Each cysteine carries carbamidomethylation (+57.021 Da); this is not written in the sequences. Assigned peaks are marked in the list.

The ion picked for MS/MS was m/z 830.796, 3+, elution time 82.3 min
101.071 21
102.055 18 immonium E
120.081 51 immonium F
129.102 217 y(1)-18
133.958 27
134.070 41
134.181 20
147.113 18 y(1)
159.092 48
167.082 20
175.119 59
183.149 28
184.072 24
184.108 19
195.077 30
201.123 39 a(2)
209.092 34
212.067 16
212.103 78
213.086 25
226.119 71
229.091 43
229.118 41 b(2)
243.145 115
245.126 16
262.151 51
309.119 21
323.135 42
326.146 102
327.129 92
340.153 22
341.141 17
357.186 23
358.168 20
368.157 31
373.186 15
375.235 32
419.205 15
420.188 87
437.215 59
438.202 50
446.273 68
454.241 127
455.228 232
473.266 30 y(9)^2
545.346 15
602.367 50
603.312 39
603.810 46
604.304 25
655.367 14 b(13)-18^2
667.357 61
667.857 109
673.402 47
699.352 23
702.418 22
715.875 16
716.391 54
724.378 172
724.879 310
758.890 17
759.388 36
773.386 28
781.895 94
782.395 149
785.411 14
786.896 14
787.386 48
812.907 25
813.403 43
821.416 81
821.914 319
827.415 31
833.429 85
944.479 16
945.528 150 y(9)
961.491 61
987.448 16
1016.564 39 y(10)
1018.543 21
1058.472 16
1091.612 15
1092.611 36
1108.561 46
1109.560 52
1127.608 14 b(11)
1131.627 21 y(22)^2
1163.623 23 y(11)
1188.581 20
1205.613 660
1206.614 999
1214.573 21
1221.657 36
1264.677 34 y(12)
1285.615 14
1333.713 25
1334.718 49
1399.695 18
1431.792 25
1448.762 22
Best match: VETGVLKPGM(+15.99)VVTFAPTGLTTEVK 0.90
PTMs: oxidation on M10
Formula: C112H188N26O35S
Theoretical neutral mass: 2489.3451 Da
Explained intensity: 11%
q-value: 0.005
Residues whose order the peaks leave open: V1-E2, T3-V11, P16-V23
Likely also present: NNPIEFELGTGQVIK (2+), giving 229.091: b(2), 326.146: b(3), 702.418: y(7), 1091.612: y(10), 1399.695: b(13)

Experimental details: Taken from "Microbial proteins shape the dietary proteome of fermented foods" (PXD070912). Conditions of this sample: material: tempeh; extract: SDS lysate, S-Trap tryptic peptides. The digestion used trypsin. Mass spectrometer: Orbitrap Exploris 480. Fragmentation method: HCD.